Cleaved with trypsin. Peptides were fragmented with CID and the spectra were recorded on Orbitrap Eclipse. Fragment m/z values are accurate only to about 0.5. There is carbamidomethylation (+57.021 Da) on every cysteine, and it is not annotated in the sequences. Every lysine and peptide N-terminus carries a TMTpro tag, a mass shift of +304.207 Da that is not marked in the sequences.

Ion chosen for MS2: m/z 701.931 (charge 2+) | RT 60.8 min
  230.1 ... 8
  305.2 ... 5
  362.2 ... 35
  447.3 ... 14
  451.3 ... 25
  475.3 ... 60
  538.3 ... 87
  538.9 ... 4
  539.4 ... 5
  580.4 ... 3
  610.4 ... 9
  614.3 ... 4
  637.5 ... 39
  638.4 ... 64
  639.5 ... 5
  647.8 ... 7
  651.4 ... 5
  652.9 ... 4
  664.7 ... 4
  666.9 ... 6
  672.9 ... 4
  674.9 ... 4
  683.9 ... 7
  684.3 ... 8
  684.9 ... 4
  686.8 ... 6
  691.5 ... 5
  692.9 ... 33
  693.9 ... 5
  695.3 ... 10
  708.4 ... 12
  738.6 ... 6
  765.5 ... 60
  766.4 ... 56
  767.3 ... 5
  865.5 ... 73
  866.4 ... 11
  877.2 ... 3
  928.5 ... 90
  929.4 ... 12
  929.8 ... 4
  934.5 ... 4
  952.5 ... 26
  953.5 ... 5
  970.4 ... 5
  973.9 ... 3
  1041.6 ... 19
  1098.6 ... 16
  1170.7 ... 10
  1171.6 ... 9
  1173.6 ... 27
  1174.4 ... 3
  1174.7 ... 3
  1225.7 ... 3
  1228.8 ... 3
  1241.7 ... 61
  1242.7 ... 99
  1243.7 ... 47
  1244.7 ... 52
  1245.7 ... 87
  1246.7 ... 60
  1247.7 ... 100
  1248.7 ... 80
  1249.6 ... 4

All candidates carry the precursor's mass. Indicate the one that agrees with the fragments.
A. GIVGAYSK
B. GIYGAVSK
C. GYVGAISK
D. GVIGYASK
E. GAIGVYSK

GIYGAVSK, candidate B.

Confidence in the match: 0.99
Matched peaks:
- 451.3: y1
- 538.3: y2
- 637.5: y3
- 708.4: y4
- 765.5: y5
- 928.5: y6
- 1041.6: y7
- 362.2: b1
- 475.3: b2
- 638.4: b3
- 695.3: b4
- 865.5: b6
- 952.5: b7
- 934.5: b7-H2O
- 447.3: a2
- 610.4: a3
- 692.9: precursor-H2O++
- 639.5: b3 iso1
- 866.4: b6 iso1
- 929.4: y6 iso1
- 953.5: b7 iso1